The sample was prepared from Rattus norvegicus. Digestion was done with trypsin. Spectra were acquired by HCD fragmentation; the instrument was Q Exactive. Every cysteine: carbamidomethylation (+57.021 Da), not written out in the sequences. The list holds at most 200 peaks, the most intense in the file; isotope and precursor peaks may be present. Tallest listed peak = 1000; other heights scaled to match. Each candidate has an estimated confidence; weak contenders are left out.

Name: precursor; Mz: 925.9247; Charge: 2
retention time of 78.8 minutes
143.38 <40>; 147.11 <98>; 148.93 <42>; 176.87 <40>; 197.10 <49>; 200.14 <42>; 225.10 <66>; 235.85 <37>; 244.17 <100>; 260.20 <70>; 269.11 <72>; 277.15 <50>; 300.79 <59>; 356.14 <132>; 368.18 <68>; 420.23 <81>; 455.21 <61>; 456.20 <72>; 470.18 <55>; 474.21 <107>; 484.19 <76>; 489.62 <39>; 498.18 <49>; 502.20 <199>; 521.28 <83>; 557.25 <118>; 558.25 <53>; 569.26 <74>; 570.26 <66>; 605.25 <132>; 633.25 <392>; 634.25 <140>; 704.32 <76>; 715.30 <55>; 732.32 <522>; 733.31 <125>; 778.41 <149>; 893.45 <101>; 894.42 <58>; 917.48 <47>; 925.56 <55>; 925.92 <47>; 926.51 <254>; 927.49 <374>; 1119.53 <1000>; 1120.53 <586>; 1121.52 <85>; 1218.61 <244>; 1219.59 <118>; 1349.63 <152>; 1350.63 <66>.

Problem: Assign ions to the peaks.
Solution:
y1 +K	147.11
y2 +L	260.20
y3 +C	420.23
y4 +T	521.28
y7 +GSL	778.41
y8 +D	893.45
y10 +PE	1119.53
y11 +V	1218.61
y12 +M	1349.63
b4	502.20
b5 +M	633.25
b6 +V	732.32
b4-H2O	484.19
b6-NH3	715.30
a4	474.21
a5	605.25
a6	704.32
p++	925.92
int(SH-CO)	197.10
int(SH)	225.10
int(HM)	269.11
int(SHM)	356.14
int(HMV)	368.18
int(SHMV)	455.21
int(NSHM)	470.18
b5 13C	634.25
y10 13C	1120.53
y12 13C	1350.63

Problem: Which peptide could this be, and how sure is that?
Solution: YNSHMVPEDGSLTCLK
Conf.: firm

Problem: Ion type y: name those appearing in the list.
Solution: y1, y2, y3, y4, y7, y8, y10, y11 and y12.

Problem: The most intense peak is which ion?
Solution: Identity of m/z 1119.53: y10 - the last 10 residues (PEDGSLTCLK), charge 1+.